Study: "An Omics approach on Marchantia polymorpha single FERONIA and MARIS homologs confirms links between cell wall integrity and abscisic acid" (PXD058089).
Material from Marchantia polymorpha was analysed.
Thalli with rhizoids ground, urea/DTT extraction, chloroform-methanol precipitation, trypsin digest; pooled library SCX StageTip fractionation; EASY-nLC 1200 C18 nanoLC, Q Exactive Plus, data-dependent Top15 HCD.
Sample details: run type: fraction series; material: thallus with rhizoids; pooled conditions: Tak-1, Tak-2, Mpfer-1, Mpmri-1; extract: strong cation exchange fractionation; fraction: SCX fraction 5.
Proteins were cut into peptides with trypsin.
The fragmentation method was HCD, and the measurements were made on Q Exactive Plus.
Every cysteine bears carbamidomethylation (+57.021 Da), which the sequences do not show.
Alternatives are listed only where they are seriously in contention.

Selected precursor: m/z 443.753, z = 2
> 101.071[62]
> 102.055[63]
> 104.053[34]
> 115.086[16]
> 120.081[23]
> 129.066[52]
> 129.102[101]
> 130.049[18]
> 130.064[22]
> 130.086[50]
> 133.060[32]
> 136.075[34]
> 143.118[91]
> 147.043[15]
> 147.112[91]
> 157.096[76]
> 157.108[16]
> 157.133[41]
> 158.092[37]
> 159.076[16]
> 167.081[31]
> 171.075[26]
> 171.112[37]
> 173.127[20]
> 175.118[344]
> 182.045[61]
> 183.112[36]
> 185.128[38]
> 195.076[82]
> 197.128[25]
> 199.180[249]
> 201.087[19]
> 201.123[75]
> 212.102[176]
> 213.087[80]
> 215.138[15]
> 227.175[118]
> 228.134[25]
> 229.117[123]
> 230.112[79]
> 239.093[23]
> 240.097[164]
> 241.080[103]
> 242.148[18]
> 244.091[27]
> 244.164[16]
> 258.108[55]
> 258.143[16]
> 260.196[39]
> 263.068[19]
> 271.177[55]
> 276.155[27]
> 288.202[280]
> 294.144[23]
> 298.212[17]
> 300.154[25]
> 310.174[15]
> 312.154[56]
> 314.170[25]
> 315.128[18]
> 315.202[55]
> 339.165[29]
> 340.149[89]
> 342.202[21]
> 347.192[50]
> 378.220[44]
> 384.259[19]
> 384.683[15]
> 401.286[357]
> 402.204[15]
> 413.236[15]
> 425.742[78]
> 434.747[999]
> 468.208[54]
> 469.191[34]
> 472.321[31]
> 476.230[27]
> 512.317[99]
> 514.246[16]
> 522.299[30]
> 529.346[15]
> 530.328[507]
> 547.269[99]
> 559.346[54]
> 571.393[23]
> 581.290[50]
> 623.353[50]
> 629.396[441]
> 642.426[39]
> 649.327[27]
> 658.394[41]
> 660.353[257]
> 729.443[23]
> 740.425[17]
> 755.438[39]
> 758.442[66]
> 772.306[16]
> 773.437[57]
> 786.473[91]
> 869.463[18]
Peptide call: QEVELLR 0.99
PTMs: none
Formula: C38H67N11O13
Calculated mass: 885.4920 Da
Bond coverage: 6 of 6
Measured neutral mass: 885.491 Da
Order not shown by the fragments: none
Annotation: a1 (101.07) | Imm-E (102.06) | y1-H2O (157.11) | y1-NH3 (158.09) | y1 (175.12) | int(EV-CO) (201.12) | int(EV) (229.12) | a2 (230.11) | b2-H2O (240.10) | b2-NH3 (241.08) | b2 (258.11) | y2-NH3 (271.18) | y2 (288.20) | y5++ (315.20) | b3-H2O (339.17) | b3-NH3 (340.15) | int(VEL) (342.20) | y3-NH3 (384.26) | y3 (401.29) | p-H2O++ (434.75) | b4-H2O (468.21) | b4-NH3 (469.19) | y4-H2O (512.32) | y4 (530.33) | b5-H2O (581.29) | y5 (629.40) | y6-H2O (740.43) | y6 (758.44)
Probable second peptide in the scan: LLLAEAEK [z=2] - y1 (147.11) | b2 (227.18) | y2 (276.16) | y3 (347.19) | y4 (476.23) | y5 (547.27) | y6 (660.35) | y7 (773.44)